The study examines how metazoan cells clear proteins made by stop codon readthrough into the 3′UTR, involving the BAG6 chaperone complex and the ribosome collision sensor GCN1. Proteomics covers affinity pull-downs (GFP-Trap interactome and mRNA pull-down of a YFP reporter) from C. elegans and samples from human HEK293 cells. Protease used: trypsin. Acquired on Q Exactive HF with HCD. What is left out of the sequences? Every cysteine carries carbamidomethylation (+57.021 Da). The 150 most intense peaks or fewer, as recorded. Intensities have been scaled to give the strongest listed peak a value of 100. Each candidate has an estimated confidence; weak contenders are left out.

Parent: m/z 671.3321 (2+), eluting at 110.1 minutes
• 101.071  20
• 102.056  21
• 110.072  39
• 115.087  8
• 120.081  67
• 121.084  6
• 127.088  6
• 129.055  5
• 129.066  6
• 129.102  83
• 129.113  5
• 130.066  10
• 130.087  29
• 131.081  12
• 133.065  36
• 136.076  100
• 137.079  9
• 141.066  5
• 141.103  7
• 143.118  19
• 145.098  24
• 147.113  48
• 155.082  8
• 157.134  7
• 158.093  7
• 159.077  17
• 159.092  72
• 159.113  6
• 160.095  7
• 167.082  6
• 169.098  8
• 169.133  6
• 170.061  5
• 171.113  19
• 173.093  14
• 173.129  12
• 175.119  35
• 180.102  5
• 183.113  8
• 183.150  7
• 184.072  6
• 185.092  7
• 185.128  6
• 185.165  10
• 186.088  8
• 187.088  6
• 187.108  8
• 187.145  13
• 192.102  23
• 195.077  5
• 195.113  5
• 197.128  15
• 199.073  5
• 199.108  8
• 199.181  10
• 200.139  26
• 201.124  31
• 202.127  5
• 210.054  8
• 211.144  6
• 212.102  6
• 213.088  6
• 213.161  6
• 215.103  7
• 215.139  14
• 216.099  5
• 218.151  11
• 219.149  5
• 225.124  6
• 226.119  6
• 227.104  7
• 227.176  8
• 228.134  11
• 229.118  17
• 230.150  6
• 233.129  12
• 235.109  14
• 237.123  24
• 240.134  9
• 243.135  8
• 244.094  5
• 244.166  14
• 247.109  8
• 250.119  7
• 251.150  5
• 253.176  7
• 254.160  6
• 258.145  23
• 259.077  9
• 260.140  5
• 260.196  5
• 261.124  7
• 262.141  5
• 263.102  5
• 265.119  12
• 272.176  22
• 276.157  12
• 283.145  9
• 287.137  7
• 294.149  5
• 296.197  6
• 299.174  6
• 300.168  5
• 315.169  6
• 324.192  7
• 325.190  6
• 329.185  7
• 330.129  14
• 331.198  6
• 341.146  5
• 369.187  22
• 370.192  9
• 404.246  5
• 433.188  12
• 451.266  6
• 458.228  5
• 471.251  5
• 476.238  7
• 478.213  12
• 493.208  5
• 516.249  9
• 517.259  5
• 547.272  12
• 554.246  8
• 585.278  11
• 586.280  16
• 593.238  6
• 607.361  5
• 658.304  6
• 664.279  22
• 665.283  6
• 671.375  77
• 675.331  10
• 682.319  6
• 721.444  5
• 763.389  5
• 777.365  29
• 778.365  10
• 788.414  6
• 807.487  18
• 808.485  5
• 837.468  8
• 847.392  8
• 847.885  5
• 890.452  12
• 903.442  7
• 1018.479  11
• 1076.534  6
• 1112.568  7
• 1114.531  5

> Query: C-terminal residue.
Lysine, K.

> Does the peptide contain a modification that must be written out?
Yes. Modification entry: cyclisation to pyroglutamate on the N-terminus.

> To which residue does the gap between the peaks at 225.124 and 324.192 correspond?
Gap of 99.068 observed, consistent with residue mass 99.068 for valine (V).

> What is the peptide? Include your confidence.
{"(-17.03)-QLVDDLQAEEAK": 0.99}

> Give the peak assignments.
Q immonium = 101.071, E immonium = 102.056, y1-H2O = 129.102, y1-NH3 = 130.087, y1 = 147.113, a2 = 197.128, y2-H2O = 200.139, y2-NH3 = 201.124, y2-NH3 13C = 202.127, y2 = 218.151, b2 = 225.124, a3 = 296.197, b3 = 324.192, y3-H2O = 329.185, y4-H2O = 458.228, y4 = 476.238, y5 = 547.272, b5 = 554.246, y6-NH3 = 658.304, y6 = 675.331, y7 = 788.414, y8 = 903.442, y9 = 1018.479

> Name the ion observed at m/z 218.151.
At m/z 218.151 the ion is y2, which denotes the last 2 residues (AK), charge 1+.